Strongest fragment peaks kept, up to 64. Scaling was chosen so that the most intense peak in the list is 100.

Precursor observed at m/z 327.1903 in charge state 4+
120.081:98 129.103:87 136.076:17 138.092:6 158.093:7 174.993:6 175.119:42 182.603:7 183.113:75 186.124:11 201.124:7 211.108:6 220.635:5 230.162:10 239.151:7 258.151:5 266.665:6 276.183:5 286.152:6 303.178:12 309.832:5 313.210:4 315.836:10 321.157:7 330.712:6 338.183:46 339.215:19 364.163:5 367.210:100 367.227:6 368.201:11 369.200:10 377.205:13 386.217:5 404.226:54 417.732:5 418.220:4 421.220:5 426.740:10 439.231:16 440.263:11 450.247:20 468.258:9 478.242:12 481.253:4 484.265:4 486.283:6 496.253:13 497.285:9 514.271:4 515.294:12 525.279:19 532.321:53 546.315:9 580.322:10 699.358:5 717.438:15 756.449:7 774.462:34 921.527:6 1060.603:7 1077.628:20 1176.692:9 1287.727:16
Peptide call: EVRFGGKKTQR
Estimated probability: 99%
PTMs: none
Formula: C56H96N20O16
Monoisotopic mass: 1304.7313 Da
Backbone bonds with an ion: 10 of 10
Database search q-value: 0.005
Protein: 5'-3' exoribonuclease 1 (XRN1, Q8IZH2)
Residues: 227-237
Organism: Homo sapiens
Observed mass: 1304.732 Da
Peak identities: 175.119: y1 +R, 303.178: y2 +Q, 404.226: y3 +T, 532.321: y4 +K, 266.665: y4++, 330.712: y5++ +K, 717.438: y6 +G, 774.462: y7 +G, 921.527: y8 +F, 1077.628: y9 +R, 1176.692: y10 +V, 158.093: y1-NH3, 286.152: y2-NH3, 386.217: y3-H2O, 515.294: y4-NH3, 258.151: y4-NH3++, 756.449: y7-H2O, 1060.603: y9-NH3, 211.108: b2-H2O, 367.210: b3-H2O, 201.124: a2, 186.124: int(GK), 418.220: int(RFGG), 120.081: immonium F

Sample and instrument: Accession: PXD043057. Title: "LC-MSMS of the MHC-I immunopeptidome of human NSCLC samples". organism=Homo sapiens. The sample: material: lung tumor tissue; clinical group: non-small cell lung carcinoma; extract: MHC class I immunoprecipitation (W6/32), eluted peptides. Data were acquired on peptides that had not been treated with a protease. MS instrument: orbitrap.